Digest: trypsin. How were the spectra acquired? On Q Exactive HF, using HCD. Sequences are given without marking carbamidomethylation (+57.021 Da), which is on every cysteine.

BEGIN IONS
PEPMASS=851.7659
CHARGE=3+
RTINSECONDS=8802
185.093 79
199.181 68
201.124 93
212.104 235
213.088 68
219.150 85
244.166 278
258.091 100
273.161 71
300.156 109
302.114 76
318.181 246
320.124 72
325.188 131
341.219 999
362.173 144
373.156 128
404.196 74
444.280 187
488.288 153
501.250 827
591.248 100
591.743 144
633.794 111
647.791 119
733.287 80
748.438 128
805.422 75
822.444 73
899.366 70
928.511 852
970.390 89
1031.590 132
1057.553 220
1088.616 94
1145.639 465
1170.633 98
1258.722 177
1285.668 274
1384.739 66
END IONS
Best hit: CPPCKCPAPNLLGGPSVFIFPPK
Conf.: highly likely, 90%
Formula: C117H181N29O29S3; Monoisotopic mass: 2552.2742 Da; Error: +0.6 ppm; Bonds covered: 10 of 22; Neutral mass: 2552.276 Da; Termini: one end was not made by the enzyme
Peak labels: GGP internal (212.104); y_2 (244.166); b_2 (258.091); PNL internal (325.188); y_3 (341.219); y_4 (488.288); b_10^2 (591.743); y_6 (748.438); y_9 (1031.590); y_10 (1088.616); y_11 (1145.639); y_12 (1258.722)